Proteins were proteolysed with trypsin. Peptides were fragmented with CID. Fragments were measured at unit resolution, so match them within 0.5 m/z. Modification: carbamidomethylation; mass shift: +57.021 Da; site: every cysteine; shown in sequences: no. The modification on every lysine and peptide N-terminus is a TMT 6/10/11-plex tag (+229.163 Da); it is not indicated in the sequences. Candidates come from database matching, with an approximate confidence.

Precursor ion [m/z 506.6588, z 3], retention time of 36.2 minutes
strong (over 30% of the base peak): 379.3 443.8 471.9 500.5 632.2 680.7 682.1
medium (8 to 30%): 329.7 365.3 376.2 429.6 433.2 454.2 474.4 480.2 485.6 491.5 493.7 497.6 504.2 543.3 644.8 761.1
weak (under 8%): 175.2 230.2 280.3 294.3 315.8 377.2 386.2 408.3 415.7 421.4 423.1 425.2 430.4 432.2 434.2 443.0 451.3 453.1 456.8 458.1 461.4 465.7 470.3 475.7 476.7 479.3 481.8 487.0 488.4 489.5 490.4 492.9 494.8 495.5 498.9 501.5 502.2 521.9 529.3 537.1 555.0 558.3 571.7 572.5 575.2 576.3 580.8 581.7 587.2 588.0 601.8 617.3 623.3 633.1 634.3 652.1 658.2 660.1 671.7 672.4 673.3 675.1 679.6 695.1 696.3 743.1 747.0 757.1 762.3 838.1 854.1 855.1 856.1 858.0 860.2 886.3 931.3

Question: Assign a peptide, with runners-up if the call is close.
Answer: KAVEGAAGK
Posterior probability: 99%

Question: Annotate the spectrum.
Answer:
m/z 329.7: b2++
m/z 376.2: y1
m/z 377.2: y1 13C
m/z 379.3: b3++
m/z 433.2: y2
m/z 434.2: y2 13C
m/z 443.8: b4++
m/z 471.9: b5++
m/z 500.5: precursor-H2O+++
m/z 504.2: y3
m/z 543.3: b7++
m/z 571.7: b8++
m/z 575.2: y4
m/z 576.3: y4 13C
m/z 587.2: b1
m/z 588.0: b1 13C
m/z 632.2: y5
m/z 633.1: y5 13C
m/z 761.1: y6
m/z 762.3: y6 13C
m/z 860.2: y7